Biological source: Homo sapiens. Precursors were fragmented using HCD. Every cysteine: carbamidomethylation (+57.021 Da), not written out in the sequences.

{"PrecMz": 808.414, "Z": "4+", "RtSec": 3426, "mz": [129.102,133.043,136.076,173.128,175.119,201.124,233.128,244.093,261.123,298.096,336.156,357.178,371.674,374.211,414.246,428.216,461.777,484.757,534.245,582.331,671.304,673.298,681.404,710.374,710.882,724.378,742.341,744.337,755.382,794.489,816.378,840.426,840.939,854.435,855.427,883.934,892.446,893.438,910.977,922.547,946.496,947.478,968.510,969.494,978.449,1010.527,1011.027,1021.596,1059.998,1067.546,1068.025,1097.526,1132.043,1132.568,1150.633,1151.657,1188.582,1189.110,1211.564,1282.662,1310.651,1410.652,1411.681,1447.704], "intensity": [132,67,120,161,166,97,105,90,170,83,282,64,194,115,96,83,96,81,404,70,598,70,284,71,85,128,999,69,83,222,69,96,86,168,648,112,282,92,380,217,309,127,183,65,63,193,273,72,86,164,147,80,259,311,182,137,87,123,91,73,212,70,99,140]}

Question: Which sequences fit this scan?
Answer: ASVRPAVLQVECHPYLAQNELIAHCQAR
Estimated confidence: 0.99

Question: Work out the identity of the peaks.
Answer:
742.341	y6
855.427	y7
671.304	y5
534.245	y4
910.977	b16 2+
946.496	b17 2+
681.404	b7
892.446	y15 2+
336.156	y5 2+
1011.027	b18 2+ isotope
794.489	b8
922.547	b9
371.674	y6 2+
1010.527	b18 2+
968.510	y8
261.123	internal PY
854.435	b15 2+
175.119	y1
1067.546	b19 2+
724.378	b13 2+
136.076	immonium Y
374.211	y3
883.934	y15-NH3 2+
233.128	internal PY-CO
414.246	b4
461.777	b9 2+
244.093	internal NE
298.096	internal CH
428.216	y7 2+
484.757	y8 2+
582.331	b6
133.043	immonium C(cam)
357.178	internal QVE